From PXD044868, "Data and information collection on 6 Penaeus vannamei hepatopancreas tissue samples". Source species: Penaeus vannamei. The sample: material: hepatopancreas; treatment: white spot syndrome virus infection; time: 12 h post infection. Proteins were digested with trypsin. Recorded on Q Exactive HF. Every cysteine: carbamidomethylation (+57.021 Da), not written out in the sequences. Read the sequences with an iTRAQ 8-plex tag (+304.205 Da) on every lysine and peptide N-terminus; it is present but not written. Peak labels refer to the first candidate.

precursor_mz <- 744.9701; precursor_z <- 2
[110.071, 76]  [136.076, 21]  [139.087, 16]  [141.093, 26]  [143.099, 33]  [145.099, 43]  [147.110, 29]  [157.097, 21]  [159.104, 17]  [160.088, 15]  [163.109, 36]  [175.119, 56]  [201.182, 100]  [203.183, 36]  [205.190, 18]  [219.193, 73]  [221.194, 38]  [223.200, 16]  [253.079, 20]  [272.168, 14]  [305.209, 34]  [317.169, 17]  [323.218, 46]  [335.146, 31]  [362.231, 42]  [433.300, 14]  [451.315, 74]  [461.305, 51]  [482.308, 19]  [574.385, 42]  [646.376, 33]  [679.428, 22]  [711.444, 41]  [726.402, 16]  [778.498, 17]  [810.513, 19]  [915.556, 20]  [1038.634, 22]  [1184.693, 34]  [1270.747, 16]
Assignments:
H immonium	110.07
y(1)+	451.32
b(2)+	461.31
b(1)+	362.23
b(3)+	574.39
b(4)+	711.44
y(3)+	679.43
y(5)+	915.56
b(5)+	810.51
y(4)+	778.50
Best hit: GVIHVIDK
Probability correct: 99%
Not ruled out: n/a
Modifications: only the fixed ones
Elemental formula: C54[13C]14H117N17[15N]2O17
Calculated monoisotopic mass: 1487.9285 Da
Precursor mass error: -1.9 ppm
Share of listed intensity explained: 31%
Backbone bonds with an ion: 6 of 7
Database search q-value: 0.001
Measured neutral mass: 1487.926 Da